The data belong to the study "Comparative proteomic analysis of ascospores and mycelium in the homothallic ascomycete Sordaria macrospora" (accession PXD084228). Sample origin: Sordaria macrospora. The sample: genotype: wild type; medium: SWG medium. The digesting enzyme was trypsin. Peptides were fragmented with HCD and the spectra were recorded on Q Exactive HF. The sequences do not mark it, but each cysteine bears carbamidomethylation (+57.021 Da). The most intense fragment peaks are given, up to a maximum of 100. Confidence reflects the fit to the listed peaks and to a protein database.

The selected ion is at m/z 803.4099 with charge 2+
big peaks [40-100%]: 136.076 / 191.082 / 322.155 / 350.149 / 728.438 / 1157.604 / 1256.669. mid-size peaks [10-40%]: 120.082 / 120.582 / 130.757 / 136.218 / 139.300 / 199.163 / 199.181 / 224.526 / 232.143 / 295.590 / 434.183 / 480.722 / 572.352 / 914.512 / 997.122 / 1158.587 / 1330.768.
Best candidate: YWVDQWGVLNLGR (90%)
Intensity explained: 63%
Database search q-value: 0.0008
Source protein: Uncharacterized protein (SMACR_01621, A0A8S8ZWS7)
Precursor neutral mass: 1604.805 Da
Stretches of unproven order: Y1-W2, D4-Q5, G7-V8, L9-L11, G12-R13
Peaks accounted for:
- imm Y, 136.076
- y2, 232.143
- a2, 322.155
- b2, 350.149
- y5, 572.352
- y7, 728.438
- y8, 914.512
- y10, 1157.604
- y11, 1256.669